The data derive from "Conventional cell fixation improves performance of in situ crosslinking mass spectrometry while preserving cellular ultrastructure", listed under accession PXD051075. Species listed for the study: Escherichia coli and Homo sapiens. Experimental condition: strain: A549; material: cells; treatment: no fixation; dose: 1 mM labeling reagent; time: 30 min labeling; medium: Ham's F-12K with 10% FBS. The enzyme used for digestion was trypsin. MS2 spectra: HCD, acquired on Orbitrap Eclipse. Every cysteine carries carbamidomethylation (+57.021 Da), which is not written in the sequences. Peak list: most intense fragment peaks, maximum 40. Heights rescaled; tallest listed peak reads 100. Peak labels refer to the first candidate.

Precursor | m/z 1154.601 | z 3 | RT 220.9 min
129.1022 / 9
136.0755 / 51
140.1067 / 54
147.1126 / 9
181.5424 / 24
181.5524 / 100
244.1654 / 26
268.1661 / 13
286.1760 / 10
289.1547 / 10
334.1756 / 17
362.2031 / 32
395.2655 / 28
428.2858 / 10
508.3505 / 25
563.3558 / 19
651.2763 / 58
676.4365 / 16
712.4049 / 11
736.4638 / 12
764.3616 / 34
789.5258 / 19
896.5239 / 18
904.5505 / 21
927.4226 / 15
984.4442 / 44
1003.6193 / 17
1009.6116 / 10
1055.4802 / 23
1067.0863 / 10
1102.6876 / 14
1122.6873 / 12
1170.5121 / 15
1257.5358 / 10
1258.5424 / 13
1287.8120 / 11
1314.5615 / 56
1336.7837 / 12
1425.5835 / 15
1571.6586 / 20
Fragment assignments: y(1) +K (147.1126), y(3) +SQ (362.2031), y(5) +CE (651.2763), y(6) +L (764.3616), y(7) +Y (927.4226), y(8) +G (984.4442), y(9) +A (1055.4802), y(10) +D (1170.5121), y(11) +S (1257.5358), y(12) +G (1314.5615), y(14) +EQ (1571.6586), b(3) +GLY (334.1756), b(7) (712.4049), b(8) +K(+56.03) (896.5239), b(9) +I (1009.6116), b(10) +I (1122.6873), b(12) +DV (1336.7837), y(1)-H2O (129.1022), y(13)-NH3 (1425.5835), internal K(+56.03)T-H2O (268.1661), internal K(+56.03)T (286.1760), internal PLK(+56.03) (395.2655), internal PLK(+56.03)I (508.3505), internal PAPLK(+56.03) (563.3558), internal PAPLK(+56.03)I (676.4365), internal PLK(+56.03)IID (736.4638), imm(Y) (136.0755), y(11)+i (1258.5424)
Candidates, best first:
  GLYPAPLK(+56.03)IIDVVK(+56.03)TGIEQGSDAGYLCESQK 90%
Modifications: propionylation on K8 and propionylation on K14; Chemical formula: C155H249N37O50S; Calculated mass: 3460.7800 Da; Share of listed intensity explained: 66%; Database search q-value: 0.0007; Source protein: Trifunctional enzyme subunit alpha, mitochondrial (HADHA, P40939); Residues: 296-326; Taxon: Homo sapiens; Order not fixed by the main ion series: G1-Y3, P4-L7, D11-V12, V13-I17, E18-Q19, C27-E28, S29-Q30